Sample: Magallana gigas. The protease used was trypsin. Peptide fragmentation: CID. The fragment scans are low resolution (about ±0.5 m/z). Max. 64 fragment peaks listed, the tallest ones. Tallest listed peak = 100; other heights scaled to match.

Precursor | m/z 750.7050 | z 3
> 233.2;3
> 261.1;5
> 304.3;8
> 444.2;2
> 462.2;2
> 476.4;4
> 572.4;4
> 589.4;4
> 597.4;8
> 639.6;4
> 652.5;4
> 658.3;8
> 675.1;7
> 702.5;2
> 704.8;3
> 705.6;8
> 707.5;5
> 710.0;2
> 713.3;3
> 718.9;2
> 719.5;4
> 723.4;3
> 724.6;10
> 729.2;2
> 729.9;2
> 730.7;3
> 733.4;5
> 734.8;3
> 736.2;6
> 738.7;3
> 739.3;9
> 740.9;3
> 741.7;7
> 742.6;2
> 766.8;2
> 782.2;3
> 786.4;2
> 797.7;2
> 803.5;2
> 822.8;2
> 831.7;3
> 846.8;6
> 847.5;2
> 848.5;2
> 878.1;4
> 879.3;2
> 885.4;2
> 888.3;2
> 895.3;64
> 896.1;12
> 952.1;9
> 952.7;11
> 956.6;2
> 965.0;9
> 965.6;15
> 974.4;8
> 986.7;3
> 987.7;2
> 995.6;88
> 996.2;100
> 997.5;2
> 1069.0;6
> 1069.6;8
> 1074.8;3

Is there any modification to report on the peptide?
Negative.

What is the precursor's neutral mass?
The m/z less the proton mass (1.00728), all multiplied by 3, is 2249.093 Da.

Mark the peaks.
mz,ion
304.3,y2+ +ER
476.4,y4+ +GD
702.5,y6+ +II
639.6,y12++
675.1,y13++ +A
724.6,y14++ +V
895.3,y17++ +PED
952.1,y18++ +N
995.6,y19++ +S
261.1,b2+ +IF
462.2,b4+ +SN
803.5,b7+ +PED
974.4,b19++
786.4,b7-NH3+
965.0,b19-H2O++
233.2,a2+

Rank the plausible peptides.
IFSNPEDVAGFGGKEIIGDER
Estimated confidence: 99%
Also possible: none found

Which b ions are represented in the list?
b2, b4, b7 and b19.

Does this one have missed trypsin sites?
n = 1; after K14.

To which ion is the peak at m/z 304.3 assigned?
The peak at m/z 304.3 is y2+: the last 2 residues (ER), charge 1+.

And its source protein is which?
Microsomal glutathione S-transferase 1 (A0A8W8LAE1), residues 41 to 61 (shared; other genes: 2).